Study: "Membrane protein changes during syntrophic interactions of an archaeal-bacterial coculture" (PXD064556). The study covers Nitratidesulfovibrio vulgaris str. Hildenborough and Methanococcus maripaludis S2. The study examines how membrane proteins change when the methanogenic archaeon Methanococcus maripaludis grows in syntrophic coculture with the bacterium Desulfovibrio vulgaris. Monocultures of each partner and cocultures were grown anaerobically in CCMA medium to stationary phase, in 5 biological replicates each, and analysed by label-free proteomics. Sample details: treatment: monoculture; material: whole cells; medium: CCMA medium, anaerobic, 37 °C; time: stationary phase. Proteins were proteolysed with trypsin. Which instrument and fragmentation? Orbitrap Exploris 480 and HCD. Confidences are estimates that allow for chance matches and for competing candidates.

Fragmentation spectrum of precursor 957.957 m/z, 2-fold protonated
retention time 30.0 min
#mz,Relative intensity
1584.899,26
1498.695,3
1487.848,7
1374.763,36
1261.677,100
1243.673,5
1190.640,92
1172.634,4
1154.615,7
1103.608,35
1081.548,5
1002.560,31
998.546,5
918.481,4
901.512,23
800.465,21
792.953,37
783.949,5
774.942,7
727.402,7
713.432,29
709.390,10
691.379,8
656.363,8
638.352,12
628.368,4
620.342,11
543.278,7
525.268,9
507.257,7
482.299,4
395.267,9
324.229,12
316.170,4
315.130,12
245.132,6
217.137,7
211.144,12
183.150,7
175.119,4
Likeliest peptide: MLATSGDSAYDDDSILIK, probability 0.90
Intensity explained: 5%; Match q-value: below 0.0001; Taxon: Methanococcus maripaludis; Neutral mass: 1913.899 Da; Residues whose order the peaks leave open: M1-L2, S5-A9, D11-K18
Peak labels: 217.137 [a2] | 245.132 [b2] | 316.170 [b3] | 918.481 [y8] | 1081.548 [y9] | 1498.695 [y14]